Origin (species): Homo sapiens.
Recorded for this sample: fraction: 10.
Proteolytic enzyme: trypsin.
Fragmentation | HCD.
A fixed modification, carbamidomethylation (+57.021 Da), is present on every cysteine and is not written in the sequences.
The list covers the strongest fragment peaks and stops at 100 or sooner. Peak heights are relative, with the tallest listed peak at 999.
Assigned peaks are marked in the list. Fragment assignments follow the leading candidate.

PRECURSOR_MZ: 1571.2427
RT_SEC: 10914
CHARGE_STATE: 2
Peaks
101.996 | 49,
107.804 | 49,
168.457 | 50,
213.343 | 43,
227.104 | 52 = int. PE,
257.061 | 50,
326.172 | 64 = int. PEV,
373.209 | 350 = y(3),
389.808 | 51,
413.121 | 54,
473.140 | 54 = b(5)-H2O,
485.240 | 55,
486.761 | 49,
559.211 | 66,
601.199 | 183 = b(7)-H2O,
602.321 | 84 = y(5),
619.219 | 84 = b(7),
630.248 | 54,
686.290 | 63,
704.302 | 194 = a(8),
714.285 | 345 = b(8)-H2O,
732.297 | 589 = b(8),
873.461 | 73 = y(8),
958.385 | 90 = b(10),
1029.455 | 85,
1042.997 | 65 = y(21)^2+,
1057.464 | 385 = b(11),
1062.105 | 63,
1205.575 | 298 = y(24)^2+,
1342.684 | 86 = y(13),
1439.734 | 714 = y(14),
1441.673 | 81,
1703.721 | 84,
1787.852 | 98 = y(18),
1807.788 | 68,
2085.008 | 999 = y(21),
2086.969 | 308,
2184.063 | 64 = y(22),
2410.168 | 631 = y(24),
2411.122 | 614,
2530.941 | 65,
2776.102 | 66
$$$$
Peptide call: SCDGAAGLPEVPAESSSSPPGSEVASLTQPEK
Reliability: 90%
Close rivals: n/a
Intensity explained: 73%
Protein: KN motif and ankyrin repeat domain-containing protein 2 (KANK2, Q63ZY3)
Species: Homo sapiens
Order not shown by the fragments: S1-G7, P9-E10, P12-E14, P20-V24, A25-L27, T28-Q29, P30-K32